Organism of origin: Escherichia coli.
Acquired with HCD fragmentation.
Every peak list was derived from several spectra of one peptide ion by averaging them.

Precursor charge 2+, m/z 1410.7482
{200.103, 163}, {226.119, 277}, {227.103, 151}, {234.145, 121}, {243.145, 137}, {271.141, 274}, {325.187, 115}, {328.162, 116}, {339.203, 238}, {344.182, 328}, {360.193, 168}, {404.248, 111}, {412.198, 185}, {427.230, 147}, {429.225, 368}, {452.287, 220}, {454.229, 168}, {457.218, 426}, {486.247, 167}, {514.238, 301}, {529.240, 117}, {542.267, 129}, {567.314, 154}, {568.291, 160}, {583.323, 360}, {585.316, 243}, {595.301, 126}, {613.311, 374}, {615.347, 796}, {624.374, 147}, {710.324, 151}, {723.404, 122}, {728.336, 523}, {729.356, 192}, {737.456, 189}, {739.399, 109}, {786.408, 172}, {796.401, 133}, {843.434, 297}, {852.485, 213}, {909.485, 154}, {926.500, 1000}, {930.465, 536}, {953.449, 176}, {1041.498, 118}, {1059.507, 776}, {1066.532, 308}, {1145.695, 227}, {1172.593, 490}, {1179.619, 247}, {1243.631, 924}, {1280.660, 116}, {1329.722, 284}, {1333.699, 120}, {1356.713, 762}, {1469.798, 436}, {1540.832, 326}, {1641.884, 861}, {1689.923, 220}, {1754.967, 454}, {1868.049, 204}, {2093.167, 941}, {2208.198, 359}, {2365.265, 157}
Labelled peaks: 2093.167 = y21; 1243.631 = y13; 1641.884 = y17; 615.347 = y6; 1059.507 = y11; 1356.713 = y14; 930.465 = y10; 728.336 = b8; 1172.593 = y12; 1754.967 = y18; 1469.798 = y15; 457.218 = b5; 613.311 = b7; 429.225 = a5; 2208.198 = y22; 1540.832 = y16; 1066.532 = b11; 514.238 = b6; 843.434 = y9; 226.119 = internal-PQ; 271.141 = b4; 1179.619 = b12; 585.316 = a7; 339.203 = internal-PQL; 452.287 = internal-PQLI; 1868.049 = y19; 953.449 = b10; 786.408 = y8; 454.229 = internal-DPQL; 486.247 = a6; 200.103 = b3; 710.324 = b8-18; 624.374 = internal-PQLITA; 243.145 = a4; 595.301 = b7-18; 234.145 = y2; 1333.699 = b14-18; 1041.498 = y11-18; 1280.660 = b13; 404.248 = y4
Possible peptides: {"AGAAWGVDPQLITAIIAIESGGNPNAVSK": "99%"}
Modified residues: none
Elemental formula: C125H202N34O40
Calculated mass: 2819.4818 Da
Matched intensity: 73%
Bonds covered: 21 of 28
Protein match: Endo-type membrane-bound lytic murein transglycosylase A (emtA, P0C960)
Residues: 46-74
Organism: Escherichia coli